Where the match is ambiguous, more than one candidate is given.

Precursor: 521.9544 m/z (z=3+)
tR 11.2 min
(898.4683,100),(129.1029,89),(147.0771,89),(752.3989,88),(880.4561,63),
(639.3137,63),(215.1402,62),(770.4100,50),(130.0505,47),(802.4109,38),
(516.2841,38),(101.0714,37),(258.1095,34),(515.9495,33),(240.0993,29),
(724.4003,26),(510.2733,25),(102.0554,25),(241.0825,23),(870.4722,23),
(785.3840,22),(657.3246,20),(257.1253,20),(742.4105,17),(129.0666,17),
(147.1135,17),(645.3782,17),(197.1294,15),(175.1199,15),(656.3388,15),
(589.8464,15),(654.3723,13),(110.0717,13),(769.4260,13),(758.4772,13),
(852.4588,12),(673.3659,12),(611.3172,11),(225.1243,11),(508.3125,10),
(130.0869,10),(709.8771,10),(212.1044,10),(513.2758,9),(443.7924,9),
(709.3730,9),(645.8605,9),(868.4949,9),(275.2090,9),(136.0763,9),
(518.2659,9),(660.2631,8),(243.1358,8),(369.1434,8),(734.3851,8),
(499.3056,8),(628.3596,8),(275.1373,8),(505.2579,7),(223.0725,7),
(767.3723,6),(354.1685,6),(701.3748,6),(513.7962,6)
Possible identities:
1) QQEYEKLQEIKK (confidence 99%)
Modified residues: none
Chemical formula: C69H114N18O23
Calculated mass: 1562.8304 Da
Precursor mass error: +7.0 ppm
Intensity explained: 29%
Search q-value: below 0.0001
From protein: 4Fe4S-binding SPASM domain protein (DEACI_2036, A0A8S0WGU8)
Protein positions: 35-46
Species: Acididesulfobacillus acetoxydans
Precursor neutral mass: 1562.841 Da
Residues whose order the peaks leave open: L7-I10
What each peak is: {"147.1135": "y1 +K", "275.2090": "y2 +K", "758.4772": "y6", "443.7924": "y7^2+ +K", "508.3125": "y8^2+ +E", "589.8464": "y9^2+ +Y", "654.3723": "y10^2+ +E", "257.1253": "b2 +QQ", "709.3730": "b11^2+", "129.1029": "y1-H2O", "130.0869": "y1-NH3", "499.3056": "y8-H2O^2+", "645.8605": "y10-NH3^2+", "709.8771": "y11-NH3^2+", "240.0993": "b2-NH3", "369.1434": "b3-NH3", "660.2631": "b5-H2O", "101.0714": "a1", "515.9495": "parent-H2O^3+", "102.0554": "imm E", "136.0763": "imm Y", "516.2841": "parent-H2O^3+ 13C"}

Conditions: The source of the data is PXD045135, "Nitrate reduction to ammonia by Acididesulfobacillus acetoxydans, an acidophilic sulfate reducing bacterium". Organism of origin: Acididesulfobacillus acetoxydans. Conditions of this sample: strain: DSM 29876; material: cells; medium: anoxic basal medium with glycerol and yeast extract; time: mid-exponential phase; treatment: nitrate as electron acceptor (20 mM nitrate). The protease here was trypsin. Peptides were fragmented with HCD and the spectra were recorded on Orbitrap Exploris 480.